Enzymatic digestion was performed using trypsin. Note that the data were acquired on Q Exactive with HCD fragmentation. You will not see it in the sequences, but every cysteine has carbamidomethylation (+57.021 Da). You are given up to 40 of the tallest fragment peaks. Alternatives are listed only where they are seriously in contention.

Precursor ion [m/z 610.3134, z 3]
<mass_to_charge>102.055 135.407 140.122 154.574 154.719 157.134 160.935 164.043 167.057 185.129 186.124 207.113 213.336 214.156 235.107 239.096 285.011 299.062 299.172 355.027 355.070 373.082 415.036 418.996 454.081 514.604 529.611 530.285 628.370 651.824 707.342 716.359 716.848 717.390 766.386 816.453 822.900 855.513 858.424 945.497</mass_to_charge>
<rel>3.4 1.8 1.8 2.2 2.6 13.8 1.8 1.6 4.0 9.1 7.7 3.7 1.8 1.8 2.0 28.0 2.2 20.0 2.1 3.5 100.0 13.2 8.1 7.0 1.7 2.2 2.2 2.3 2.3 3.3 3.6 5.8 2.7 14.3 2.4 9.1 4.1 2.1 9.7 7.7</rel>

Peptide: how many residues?
16 residues.

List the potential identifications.
LANVEDELEVAEDRVK (99%)

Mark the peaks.
717.39 y6
816.45 y7
945.50 y8
651.82 y11^2
716.36 y12^2
822.90 y14^2
858.42 y15^2
185.13 b2
299.17 b3
707.34 y12-H2O^2
157.13 a2
102.06 immonium E

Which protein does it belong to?
Uncharacterized protein (ANN_18862, A0ABQ8SRB8), residues 243 to 258; the same sequence is also encoded elsewhere (other genes: 1).

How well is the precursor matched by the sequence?
Expected m/z 610.3144; deviation -1.7 ppm.

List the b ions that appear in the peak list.
b2 and b3.